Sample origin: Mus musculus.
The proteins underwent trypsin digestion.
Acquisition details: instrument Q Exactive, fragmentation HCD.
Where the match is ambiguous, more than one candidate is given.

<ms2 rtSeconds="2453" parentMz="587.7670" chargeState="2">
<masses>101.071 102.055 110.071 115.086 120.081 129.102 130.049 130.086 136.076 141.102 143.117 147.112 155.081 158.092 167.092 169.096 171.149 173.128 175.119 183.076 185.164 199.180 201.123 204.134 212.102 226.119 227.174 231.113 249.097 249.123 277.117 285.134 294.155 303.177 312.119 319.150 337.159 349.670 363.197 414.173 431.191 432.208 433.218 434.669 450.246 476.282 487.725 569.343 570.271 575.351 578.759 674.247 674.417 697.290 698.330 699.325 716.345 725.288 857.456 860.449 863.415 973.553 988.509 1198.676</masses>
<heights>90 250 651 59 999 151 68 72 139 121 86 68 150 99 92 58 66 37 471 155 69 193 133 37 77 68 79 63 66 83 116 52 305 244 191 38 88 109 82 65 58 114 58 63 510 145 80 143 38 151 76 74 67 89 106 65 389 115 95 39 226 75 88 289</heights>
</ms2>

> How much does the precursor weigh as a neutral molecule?
Take the m/z, subtract 1.00728, multiply what remains by 2, and you get 1173.519 Da.

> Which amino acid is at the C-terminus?
Arginine (R)

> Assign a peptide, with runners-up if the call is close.
- (-17.03)-QAEFEHFQR, probability 99%

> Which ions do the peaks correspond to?
imm. Q = 101.07, imm. E = 102.06, imm. H = 110.07, imm. F = 120.08, a2 = 155.08, y1-NH3 = 158.09, y1 = 175.12, b2 = 183.08, int(EF-CO) = 249.12, int(EF) = 277.12, int(HF) = 285.13, y4^2 = 294.16, y2 = 303.18, b3 = 312.12, y5-H2O^2 = 349.67, y6^2 = 432.21, y3-NH3 = 433.22, y3 = 450.25, y7-H2O^2 = 487.73, y4-NH3 = 570.27, parent-H2O^2 = 578.76, a6 = 697.29, y5-H2O = 698.33, y5-NH3 = 699.33, y5 = 716.35, b6 = 725.29, y6 = 863.42

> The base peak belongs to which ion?
The ion imm. F accounts for m/z 120.081: the immonium ion of phenylalanine.